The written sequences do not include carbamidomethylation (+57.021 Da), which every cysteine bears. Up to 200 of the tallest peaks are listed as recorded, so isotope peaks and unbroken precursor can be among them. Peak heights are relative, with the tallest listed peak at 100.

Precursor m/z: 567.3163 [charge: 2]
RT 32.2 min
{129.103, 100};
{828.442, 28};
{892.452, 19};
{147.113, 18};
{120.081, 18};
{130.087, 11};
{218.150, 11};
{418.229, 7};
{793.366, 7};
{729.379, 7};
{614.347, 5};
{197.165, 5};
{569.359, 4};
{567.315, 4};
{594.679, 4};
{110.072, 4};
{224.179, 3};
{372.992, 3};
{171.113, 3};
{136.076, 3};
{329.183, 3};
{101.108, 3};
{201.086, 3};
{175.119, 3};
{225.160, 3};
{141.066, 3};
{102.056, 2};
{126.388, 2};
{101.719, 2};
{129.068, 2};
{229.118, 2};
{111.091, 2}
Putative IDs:
#1 KLVDLM[+15.9949]AEAK (99%)
Monoisotopic mass: 1132.6162 Da; Precursor mass error: +1.6 ppm; Cleavages seen: 6 of 9; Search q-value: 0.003; Protein match: Electron transfer flavoproteinalpha/beta-subunit (TPE_1252, S5ZMC3)
Peaks accounted for: a1 101.11 | imm(E) 102.06 | y1-18 129.10 | y1-17 130.09 | y1 147.11 | y2 218.15 | b2-18 224.18 | b2-17 225.16 | y3-18 329.18 | y4 418.23 | parent(2+) 567.32 | b5 569.36 | y6-64 614.35 | y7-64 729.38 | y7 793.37 | y8-64 828.44 | y8 892.45

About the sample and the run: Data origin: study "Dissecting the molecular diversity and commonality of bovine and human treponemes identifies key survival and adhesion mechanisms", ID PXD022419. Experimental condition: organism: Treponema pedis; material: cell pellet. The proteins were cleaved with trypsin. Acquired on Q Exactive.